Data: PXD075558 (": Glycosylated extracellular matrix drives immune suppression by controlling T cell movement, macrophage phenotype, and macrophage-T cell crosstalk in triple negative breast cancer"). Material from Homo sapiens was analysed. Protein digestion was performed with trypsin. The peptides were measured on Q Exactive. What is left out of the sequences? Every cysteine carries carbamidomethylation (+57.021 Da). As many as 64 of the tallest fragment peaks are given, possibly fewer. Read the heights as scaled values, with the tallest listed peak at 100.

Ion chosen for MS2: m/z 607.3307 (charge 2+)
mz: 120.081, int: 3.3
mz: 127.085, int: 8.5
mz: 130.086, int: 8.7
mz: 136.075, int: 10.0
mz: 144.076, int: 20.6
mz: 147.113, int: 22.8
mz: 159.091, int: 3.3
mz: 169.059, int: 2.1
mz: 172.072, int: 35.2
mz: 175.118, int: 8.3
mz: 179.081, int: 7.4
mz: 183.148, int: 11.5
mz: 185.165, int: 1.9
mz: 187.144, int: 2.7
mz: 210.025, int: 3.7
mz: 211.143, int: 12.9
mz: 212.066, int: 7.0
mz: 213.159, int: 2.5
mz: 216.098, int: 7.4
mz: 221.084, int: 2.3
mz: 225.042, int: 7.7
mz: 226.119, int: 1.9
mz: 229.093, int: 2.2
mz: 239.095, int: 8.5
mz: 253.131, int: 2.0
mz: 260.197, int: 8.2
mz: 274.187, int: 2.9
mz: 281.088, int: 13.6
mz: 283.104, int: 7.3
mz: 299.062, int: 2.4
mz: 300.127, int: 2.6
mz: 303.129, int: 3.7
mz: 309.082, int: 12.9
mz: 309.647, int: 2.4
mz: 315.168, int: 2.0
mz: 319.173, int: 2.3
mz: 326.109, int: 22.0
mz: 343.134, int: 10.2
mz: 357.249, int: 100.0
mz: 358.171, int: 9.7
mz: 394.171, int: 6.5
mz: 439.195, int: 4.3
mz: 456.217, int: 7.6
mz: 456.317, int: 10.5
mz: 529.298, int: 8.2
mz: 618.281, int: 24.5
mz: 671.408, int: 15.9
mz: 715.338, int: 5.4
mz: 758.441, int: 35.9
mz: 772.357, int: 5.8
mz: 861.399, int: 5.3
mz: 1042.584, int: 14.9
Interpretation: [+43.0058]-QGNLSSQVPLK [fair]
Annotation:
| m/z | ion |
|---|---|
| 357.249 | y3 |
| 758.441 | y7 |
| 172.072 | b1 |
| 147.113 | y1 |
| 326.109 | b3-NH3 |
| 144.076 | a1 |
| 671.408 | y6 |
| 1042.584 | y10 |
| 211.143 | internal PL |
| 183.148 | internal PL-CO |
| 456.317 | y4 |
| 343.134 | b3 |
| 130.086 | y1-NH3 |
| 260.197 | y2 |
| 456.217 | b4 |
| 216.098 | internal SQ |
| 212.066 | b2-NH3 |
| 439.195 | b4-NH3 |
| 303.129 | internal SSQ |
| 229.093 | b2 |
| 315.168 | internal NLS |